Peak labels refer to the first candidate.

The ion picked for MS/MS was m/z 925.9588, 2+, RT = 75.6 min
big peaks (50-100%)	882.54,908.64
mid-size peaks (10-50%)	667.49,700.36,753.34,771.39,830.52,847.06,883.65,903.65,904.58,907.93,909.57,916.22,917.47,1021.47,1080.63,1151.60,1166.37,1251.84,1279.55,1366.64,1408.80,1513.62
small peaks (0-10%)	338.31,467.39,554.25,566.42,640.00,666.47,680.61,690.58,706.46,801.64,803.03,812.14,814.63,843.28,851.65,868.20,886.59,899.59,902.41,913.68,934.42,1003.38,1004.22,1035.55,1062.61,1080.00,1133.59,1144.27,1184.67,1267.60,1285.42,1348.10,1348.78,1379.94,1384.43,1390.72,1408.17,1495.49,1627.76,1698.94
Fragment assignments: y3 +NAK(+6.02) 338.31; y4 +E 467.39; y5 +V 566.42; y6 +T 667.49; y7 +Y 830.52; y8 +S 917.47; y9 +Y 1080.63; y10 +A 1151.60; y11 +Q 1279.55; y12 +E 1408.80; y14++ +TL 812.14; b6 700.36; b7 +A 771.39; b8 +Y 934.42; b9 +S 1021.47; b10 +Y 1184.67; b11 +T 1285.42; b13 +VE 1513.62; b14 +N 1627.76; b15 +A 1698.94; y8-H2O 899.59; y9-H2O 1062.61; y10-H2O 1133.59; y12-H2O 1390.72; b5-H2O 554.25; b7-H2O 753.34; b9-H2O 1003.38; b10-H2O 1166.37; b11-H2O 1267.60; b12-H2O 1366.64; b9-H2O isotope 1004.22
Leading candidate: DLTLEQAYSYTVENAK(+6.02)
Est. probability: 99%
Mods: a heavy SILAC label on K16 | Explained intensity: 44% | Backbone bonds with an ion: 13 of 15 | Species: Mus musculus | Measured neutral mass: 1849.903 Da

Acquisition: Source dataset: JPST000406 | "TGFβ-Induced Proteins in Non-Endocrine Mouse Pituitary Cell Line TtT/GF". The sample was sourced from Mus musculus. Sample conditions: strain: TtT/GF; material: cultured cells; silac mix: vehicle (light) and SB431542 TGFβ receptor I inhibitor (heavy); fraction: fraction 2. Digest: trypsin. The experiment used LTQ Orbitrap as its mass spectrometer. Expect fragment mass errors of up to 0.5 m/z.